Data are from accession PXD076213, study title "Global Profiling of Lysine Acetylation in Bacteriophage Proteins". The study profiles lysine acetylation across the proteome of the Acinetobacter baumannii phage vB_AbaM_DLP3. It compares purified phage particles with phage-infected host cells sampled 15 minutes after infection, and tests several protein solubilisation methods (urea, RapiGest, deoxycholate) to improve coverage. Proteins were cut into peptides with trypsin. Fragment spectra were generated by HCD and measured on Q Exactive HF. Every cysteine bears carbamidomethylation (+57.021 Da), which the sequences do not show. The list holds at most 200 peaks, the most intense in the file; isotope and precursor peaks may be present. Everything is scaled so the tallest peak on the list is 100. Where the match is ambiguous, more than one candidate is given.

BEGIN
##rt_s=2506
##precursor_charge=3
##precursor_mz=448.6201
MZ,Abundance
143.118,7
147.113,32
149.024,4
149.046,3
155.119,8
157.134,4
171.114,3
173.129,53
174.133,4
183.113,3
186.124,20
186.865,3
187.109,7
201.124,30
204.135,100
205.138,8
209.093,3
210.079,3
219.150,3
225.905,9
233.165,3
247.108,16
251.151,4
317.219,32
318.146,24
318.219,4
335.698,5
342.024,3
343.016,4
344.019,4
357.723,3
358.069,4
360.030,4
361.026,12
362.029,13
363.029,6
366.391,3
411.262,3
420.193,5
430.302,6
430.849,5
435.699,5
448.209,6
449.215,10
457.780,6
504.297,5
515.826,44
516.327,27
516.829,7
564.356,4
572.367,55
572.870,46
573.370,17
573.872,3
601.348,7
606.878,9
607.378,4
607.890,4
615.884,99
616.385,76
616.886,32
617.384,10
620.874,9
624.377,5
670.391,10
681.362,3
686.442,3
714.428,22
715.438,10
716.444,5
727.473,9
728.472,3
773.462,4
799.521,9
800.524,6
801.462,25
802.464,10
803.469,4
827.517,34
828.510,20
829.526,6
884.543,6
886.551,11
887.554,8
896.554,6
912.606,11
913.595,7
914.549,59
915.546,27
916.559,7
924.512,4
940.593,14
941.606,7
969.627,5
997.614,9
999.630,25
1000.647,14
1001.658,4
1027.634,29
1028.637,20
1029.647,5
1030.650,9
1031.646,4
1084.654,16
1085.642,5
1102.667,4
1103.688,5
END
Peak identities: 147.113 y1 | 204.135 y2 | 317.219 y3 | 430.302 y4 | 727.473 y7 | 1030.650 y9 | 515.826 y9++ | 572.367 y10++ | 615.884 y11++ | 201.124 b2 | 714.428 b6 | 357.723 b6++ | 801.462 b7 | 914.549 b8 | 457.780 b8++ | 1027.634 b9 | 186.124 y2-H2O | 187.109 y2-NH3 | 606.878 y11-H2O++ | 183.113 b2-H2O | 173.129 a2 | 886.551 a8 | 143.118 int(IG-CO) | 171.114 int(IG) | 411.262 int(PSLL) | 504.297 int(SIFR) | 174.133 a2 isotope | 205.138 y2 isotope | 318.219 y3 isotope | 516.327 y9++ isotope | 516.829 y9++ 2nd isotope | 572.870 y10++ isotope | 573.370 y10++ 2nd isotope | 573.872 y10++ 3rd isotope | 607.378 y11-H2O++ isotope | 616.385 y11++ isotope | 616.886 y11++ 2nd isotope | 617.384 y11++ 3rd isotope | 728.472 y7 isotope | 802.464 b7 isotope | 803.469 b7 2nd isotope | 887.554 a8 isotope | 915.546 b8 isotope | 1028.637 b9 isotope | 1029.647 b9 2nd isotope | 1031.646 y9 isotope
Call: LSIFRPSLLIGK
Posterior probability: 99%
Modifications: none | Chemical formula: C64H110N16O15 | Monoisotopic mass: 1342.8337 Da | Precursor error: +3.6 ppm | Explained intensity: 68% | Bond coverage: 10 of 11 | Observed mass: 1342.838 Da | Residues the ladder does not order: F4-R5